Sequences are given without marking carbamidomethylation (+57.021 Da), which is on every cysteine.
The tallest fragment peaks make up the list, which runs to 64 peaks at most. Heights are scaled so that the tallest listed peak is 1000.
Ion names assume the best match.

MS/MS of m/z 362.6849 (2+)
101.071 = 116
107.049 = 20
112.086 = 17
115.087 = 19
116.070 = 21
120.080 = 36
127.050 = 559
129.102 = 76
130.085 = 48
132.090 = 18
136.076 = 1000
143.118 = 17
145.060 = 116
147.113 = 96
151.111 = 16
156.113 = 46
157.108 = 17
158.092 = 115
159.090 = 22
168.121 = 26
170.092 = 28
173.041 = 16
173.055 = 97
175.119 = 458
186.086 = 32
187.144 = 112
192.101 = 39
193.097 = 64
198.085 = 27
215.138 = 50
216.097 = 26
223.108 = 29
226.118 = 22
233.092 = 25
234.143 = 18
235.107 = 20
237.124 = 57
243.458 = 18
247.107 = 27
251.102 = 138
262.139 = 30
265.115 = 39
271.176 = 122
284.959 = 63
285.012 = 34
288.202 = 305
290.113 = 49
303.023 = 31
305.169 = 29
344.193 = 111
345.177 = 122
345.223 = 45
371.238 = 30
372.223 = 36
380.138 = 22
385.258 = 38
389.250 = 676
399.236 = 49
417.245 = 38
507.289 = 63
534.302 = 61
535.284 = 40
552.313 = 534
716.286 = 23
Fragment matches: 129.102 y1-H2O | 130.085 y1-NH3 | 136.076 imm. Y | 145.060 a2 | 147.113 y1 | 173.055 b2 | 371.238 y4-H2O | 372.223 y4-NH3 | 389.250 y4 | 535.284 y5-NH3 | 552.313 y5
Assignment: GDYGGKK [65%]
Observed mass: 723.355 Da

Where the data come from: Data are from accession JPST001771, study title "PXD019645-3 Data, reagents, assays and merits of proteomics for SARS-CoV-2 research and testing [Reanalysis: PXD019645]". The sample: material: cells. Proteolytic enzyme: trypsin. Instrument used: Orbitrap Fusion Lumos.